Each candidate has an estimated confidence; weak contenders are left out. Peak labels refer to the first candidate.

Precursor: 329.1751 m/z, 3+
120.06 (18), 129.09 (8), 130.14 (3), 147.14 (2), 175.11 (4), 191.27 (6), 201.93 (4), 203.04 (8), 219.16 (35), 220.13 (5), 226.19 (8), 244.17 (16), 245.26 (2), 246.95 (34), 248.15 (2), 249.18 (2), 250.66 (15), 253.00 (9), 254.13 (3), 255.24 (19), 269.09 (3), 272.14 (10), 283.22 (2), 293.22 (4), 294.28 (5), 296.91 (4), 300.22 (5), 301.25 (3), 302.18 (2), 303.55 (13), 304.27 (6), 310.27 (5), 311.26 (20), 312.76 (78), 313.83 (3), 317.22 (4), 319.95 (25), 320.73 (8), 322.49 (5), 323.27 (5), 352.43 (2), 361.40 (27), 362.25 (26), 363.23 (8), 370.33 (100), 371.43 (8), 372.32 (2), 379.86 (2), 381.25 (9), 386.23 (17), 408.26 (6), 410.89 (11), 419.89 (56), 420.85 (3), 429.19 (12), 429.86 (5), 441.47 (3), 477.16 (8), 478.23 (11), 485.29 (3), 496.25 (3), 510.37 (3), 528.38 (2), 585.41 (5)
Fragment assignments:
120.06  immonium F
147.14  y1
219.16  a2
244.17  y2
255.24  y4++
303.55  b5++ or y5-H2O++
312.76  y5++
361.40  y6-H2O++
370.33  y6++
381.25  y3
419.89  y7++
477.16  b4
Call: FVDDKHPK
Match confidence: 99%
Modifications: none | Elemental formula: C45H68N12O13 | Theoretical neutral mass: 984.5029 Da | Intensity explained: 51% | Cleavages seen: 7 of 7 | Protein match: Membrane protein (BN1095_460045, A0A031WHI2) | Location: 297-304 | Precursor neutral mass: 984.503 Da | Order not shown by the fragments: none

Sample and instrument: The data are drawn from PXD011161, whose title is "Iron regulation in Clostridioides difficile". In terms of species, the sample is from Clostridioides difficile 050-P50-2011. The sample: material: cells (cytoplasmic proteome); genotype: wild type; treatment: high iron; dose: 15 µM iron; time: exponential growth phase; medium: Clostridium difficile minimal medium (CDMM). The digesting enzyme was trypsin. Fragment spectra were generated by CID and measured on LTQ Orbitrap Elite. Fragment tolerance: 0.5 m/z.